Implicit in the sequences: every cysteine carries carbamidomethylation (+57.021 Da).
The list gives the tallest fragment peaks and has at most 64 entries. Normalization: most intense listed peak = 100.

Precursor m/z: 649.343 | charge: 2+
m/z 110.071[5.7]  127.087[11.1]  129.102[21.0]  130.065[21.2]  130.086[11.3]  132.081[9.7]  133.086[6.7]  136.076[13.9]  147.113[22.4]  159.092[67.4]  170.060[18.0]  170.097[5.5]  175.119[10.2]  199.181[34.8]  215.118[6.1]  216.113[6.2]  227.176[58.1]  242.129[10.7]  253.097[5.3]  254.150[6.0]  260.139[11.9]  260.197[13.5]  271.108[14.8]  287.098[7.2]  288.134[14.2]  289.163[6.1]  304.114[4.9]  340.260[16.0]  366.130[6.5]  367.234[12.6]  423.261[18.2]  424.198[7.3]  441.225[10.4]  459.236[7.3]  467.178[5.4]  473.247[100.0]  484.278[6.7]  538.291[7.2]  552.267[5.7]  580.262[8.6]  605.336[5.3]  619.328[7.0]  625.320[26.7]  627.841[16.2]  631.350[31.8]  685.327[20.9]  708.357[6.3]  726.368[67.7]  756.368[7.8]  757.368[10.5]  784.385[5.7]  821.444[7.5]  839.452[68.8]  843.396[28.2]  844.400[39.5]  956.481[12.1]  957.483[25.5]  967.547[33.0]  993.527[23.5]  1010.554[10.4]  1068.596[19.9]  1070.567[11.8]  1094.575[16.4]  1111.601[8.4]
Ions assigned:
147.113 y1 +K
260.197 y2 +L
423.261 y3 +Y
538.291 y4 +D
625.320 y5 +S
726.368 y6 +T
839.452 y7 +L
1010.554 y8 +K[+43.0058]
1111.601 y9 +T
288.134 b2 +WT
459.236 b3 +K[+43.0058]
129.102 y1-H2O
130.086 y1-NH3
708.357 y6-H2O
821.444 y7-H2O
993.527 y8-NH3
1094.575 y9-NH3
441.225 b3-H2O
260.139 a2
304.114 internal TSD
366.130 internal SDY
467.178 internal TSDY
136.076 imm(Y)
159.092 imm(W)
Proposed sequence: WTK[+43.0058]LTSDYLK (confidence 90%)
Modified residues: carbamylation on K3
Elemental formula: C60H92N14O18
Monoisotopic mass: 1296.6714 Da
Bond coverage: 9 of 9
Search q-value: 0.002
Protein match: Hyaluronan and proteoglycan link protein 1 (HAPLN1, P10915)
Position in protein: 81-90
Taxon: Homo sapiens

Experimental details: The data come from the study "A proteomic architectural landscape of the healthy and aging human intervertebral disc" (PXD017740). Material from Homo sapiens was analysed. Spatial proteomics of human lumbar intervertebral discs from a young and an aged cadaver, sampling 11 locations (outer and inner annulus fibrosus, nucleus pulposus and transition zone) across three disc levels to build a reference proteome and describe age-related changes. Experimental condition: material: intervertebral disc; extract: 4M guanidine hydrochloride extract, tryptic peptides; fraction: high pH reversed-phase fraction 2. The sample was digested using trypsin. Acquisition details: instrument Orbitrap Fusion Lumos, fragmentation HCD.